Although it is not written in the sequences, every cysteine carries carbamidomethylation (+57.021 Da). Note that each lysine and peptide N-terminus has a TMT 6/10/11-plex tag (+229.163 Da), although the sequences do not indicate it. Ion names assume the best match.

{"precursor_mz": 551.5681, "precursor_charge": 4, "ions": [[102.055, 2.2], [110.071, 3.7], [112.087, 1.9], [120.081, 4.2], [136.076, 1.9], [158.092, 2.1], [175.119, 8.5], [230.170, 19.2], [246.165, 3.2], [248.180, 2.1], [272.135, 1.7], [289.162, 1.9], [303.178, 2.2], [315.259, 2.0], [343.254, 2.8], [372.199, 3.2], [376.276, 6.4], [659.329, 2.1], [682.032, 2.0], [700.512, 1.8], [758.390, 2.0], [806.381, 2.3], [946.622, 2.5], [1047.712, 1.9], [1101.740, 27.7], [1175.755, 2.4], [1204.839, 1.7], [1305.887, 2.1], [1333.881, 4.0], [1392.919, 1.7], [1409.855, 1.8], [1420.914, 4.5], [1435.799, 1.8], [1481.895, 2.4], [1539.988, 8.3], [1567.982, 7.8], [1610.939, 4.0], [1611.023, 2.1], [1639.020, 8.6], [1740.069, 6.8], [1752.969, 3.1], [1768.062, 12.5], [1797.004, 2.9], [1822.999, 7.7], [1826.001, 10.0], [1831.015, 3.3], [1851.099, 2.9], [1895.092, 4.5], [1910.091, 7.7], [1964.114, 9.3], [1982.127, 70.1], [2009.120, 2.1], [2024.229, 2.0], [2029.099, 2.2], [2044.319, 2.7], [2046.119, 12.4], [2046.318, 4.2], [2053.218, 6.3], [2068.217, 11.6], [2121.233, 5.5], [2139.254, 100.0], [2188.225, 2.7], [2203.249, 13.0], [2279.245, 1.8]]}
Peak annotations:
| m/z | ion |
|---|---|
| 102.055 | imm E |
| 112.087 | imm R-NH3 |
| 120.081 | imm F |
| 158.092 | y1-NH3 |
| 175.119 | y1 |
| 230.170 | intact tag |
| 272.135 | y2-NH3 |
| 289.162 | y2 |
| 315.259 | a1 |
| 343.254 | b1 |
| 372.199 | y3-CH4SO |
| 700.512 | b2 |
| 806.381 | y7-CH4SO |
| 1204.839 | b4 |
| 1305.887 | a5 |
| 1333.881 | b5 |
| 1392.919 | a6 |
| 1420.914 | b6 |
| 1539.988 | a7 |
| 1567.982 | b7 |
| 1611.023 | a8 |
| 1639.020 | b8 |
| 1740.069 | a9 |
| 1768.062 | b9 |
| 1797.004 | y11-CH4SO |
| 1851.099 | b10-CH4SO |
| 2203.249 | p |
Match: IKFKESFAEM(ox)NR, highly likely, 90%
Chemical formula: C91[13C]12H166N21[15N]3O26S | Calculated mass: 2202.2439 Da | Protein: Cytochrome c oxidase subunit 4 isoform 1, mitochondrial (COX4I1, P13073) | Residues: 84-95 | Neutral mass: 2202.243 Da

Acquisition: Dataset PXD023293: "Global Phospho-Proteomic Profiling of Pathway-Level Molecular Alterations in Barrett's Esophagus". The sample was obtained from Homo sapiens. Sample details: material: esophageal biopsy; multiplexed: Barrett's esophagus, paired adjacent normal and non-Barrett's control biopsies. The digest was prepared with trypsin. Recorded on Q Exactive HF-X. Fragments with a clear isotope pattern were recalculated as singly charged ions.